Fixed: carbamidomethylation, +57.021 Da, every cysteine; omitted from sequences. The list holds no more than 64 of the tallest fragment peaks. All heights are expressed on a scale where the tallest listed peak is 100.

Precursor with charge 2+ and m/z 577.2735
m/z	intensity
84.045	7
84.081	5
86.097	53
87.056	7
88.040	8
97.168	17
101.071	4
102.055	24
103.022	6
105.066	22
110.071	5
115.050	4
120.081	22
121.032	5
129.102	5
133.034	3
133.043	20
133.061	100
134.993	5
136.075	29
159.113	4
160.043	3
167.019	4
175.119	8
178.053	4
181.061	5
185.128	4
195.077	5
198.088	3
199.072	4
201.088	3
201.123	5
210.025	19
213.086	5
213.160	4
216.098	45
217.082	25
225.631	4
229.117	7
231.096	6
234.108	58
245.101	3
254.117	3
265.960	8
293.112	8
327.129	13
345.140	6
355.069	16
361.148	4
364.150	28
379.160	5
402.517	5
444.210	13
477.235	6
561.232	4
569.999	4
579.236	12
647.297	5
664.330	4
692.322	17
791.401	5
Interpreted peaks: 133.061 [y1 +N] | 234.108 [y2 +T] | 216.098 [b2 +SQ] | 379.160 [b3 +Y] | 579.236 [b5 +EA] | 692.322 [b6 +L] | 115.050 [y1-H2O] | 217.082 [y2-NH3] | 345.140 [y3-H2O] | 444.210 [y4-H2O] | 198.088 [b2-H2O] | 199.072 [b2-NH3] | 361.148 [b3-H2O] | 561.232 [b5-H2O] | 664.330 [a6] | 185.128 [int AL] | 201.088 [int EA] | 201.123 [int VE-CO] | 213.086 [int ET-H2O] | 213.160 [int LV] | 229.117 [int VE] | 231.096 [int ET] | 293.112 [int YE] | 364.150 [int YEA] | 477.235 [int YEAL] | 84.045 [imm(E-H2O)] | 86.097 [imm(L/I)] | 87.056 [imm(N)] | 101.071 [imm(Q)] | 102.055 [imm(E)] | 136.075 [imm(Y)]
Candidate: SQYEALVETN
Match probability: 0.99
Modified residues: none | Elemental formula: C49H76N12O20 | Theoretical neutral mass: 1152.5299 Da | Share of listed intensity explained: 67% | Neutral mass: 1152.532 Da | Cleavage: one end was not made by the enzyme | Residues whose order the peaks leave open: S1-Q2, E4-A5, V7-E8

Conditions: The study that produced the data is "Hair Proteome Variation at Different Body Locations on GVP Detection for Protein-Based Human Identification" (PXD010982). Material from Homo sapiens was analysed. The enzyme used for digestion was trypsin. Mass spectrometer: Q Exactive. Fragmentation method: HCD.